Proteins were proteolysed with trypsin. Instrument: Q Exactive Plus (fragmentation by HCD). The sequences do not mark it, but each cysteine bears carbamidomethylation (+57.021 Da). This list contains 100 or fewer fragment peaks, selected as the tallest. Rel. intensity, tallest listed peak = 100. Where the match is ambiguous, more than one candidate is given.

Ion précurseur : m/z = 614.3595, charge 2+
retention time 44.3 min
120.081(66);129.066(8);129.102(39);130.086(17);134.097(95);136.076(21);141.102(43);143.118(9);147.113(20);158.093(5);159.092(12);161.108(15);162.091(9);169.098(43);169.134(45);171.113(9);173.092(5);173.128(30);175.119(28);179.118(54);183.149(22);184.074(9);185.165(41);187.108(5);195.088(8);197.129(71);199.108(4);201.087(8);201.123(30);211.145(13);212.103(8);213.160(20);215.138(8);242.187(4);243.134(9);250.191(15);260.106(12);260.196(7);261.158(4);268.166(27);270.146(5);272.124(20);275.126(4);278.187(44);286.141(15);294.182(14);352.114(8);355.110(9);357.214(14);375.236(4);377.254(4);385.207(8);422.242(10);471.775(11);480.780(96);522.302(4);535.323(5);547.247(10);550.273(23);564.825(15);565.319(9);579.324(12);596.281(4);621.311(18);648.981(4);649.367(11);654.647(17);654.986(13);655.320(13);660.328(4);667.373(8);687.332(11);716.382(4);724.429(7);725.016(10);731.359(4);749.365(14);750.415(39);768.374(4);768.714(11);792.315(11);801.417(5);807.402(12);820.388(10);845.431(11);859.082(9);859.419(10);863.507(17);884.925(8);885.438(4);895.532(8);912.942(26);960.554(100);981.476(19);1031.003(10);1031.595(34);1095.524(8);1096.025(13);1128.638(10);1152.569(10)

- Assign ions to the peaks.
  147.113	y1
294.182	y2
422.242	y3
535.323	y4
649.367	y5
750.415	y6
863.507	y7
960.554	y8
480.780	y8^2+
1031.595	y9
1128.638	y10
564.825	y10^2+
197.129	b2
268.166	b3
129.102	y1-H2O
130.086	y1-NH3
471.775	y8-H2O^2+
179.118	b2-H2O
169.134	a2
667.373	internal PLTNLQ
120.081	Imm-F

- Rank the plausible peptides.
  VPAPLTNLQFK, firm, 99%

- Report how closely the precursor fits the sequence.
  The error is +1.7 ppm relative to the theoretical m/z of 614.3584.

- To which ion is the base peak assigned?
  That's y8 at m/z 960.554, in other words the last 8 residues (PLTNLQFK), charge 1+.